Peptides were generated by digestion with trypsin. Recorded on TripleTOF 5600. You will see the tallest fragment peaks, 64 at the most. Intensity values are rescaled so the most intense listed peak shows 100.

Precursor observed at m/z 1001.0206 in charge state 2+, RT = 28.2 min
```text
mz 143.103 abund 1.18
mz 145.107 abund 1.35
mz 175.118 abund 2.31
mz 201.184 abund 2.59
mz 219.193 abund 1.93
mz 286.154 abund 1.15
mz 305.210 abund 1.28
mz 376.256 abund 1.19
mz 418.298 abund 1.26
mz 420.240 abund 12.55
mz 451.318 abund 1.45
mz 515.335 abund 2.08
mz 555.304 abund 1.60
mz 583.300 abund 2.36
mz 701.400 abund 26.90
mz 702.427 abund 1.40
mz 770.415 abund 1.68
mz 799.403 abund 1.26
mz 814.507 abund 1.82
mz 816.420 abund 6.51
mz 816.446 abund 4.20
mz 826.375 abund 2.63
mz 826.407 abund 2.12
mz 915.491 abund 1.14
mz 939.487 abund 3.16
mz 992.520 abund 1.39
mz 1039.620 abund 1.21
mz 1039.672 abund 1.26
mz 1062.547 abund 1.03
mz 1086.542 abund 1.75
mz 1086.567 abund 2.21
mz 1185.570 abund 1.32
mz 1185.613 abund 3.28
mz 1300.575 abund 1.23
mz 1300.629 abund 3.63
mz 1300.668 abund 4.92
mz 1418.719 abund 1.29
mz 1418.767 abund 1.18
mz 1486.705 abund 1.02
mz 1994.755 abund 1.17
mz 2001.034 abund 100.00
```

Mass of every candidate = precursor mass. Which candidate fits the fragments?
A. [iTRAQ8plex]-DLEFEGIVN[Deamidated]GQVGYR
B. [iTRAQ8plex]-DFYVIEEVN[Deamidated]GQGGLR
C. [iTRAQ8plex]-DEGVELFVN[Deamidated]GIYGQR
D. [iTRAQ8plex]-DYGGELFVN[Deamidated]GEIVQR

Answer: D

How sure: very strong
Matched peaks:
y1 175.118
y2-NH3 286.154
intact tag 305.210
b1 420.240
y4 515.335
a2 555.304
b2 583.300
y6 701.400
y7-NH3 799.403
y7 816.420
b5 826.375
y8 915.491
b6 939.487
prec-NH3^2+ 992.520
y9 1062.547
b7 1086.542
b8 1185.613
b9 1300.629
y13 1418.719
b11 1486.705
prec 2001.034